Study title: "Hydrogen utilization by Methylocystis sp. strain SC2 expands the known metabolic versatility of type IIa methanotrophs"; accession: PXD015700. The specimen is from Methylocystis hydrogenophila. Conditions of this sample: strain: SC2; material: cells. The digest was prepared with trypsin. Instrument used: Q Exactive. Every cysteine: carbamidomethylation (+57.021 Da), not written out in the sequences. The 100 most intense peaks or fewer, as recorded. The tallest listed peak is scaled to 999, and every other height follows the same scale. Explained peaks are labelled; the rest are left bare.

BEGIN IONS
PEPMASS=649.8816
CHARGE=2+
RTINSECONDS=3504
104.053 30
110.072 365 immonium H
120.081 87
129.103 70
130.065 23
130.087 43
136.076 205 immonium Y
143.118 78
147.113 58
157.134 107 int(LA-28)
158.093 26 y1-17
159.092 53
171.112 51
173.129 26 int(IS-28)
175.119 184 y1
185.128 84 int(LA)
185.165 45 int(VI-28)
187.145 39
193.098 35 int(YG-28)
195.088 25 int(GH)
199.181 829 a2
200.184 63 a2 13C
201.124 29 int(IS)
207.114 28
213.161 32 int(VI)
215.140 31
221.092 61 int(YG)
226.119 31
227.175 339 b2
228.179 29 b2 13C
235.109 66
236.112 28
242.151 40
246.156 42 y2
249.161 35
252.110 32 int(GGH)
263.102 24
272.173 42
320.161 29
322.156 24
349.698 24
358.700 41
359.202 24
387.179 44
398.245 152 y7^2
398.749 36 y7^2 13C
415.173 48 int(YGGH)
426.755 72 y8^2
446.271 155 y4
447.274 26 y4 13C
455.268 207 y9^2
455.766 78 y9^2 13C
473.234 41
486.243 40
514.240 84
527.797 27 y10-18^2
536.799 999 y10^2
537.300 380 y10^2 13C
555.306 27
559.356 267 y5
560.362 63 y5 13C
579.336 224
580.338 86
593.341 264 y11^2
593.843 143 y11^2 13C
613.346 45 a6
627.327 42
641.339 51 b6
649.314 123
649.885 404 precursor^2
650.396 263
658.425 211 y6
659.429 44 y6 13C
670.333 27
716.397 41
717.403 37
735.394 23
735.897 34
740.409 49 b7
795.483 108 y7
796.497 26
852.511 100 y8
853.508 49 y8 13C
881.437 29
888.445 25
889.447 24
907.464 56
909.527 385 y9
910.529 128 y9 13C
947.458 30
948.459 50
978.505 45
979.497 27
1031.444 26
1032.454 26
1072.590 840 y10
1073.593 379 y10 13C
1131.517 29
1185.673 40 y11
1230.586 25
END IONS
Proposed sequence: IIYGGHVISLAR (secure, 99%)
Molecular formula: C60H99N17O15; Calculated monoisotopic mass: 1297.7507 Da; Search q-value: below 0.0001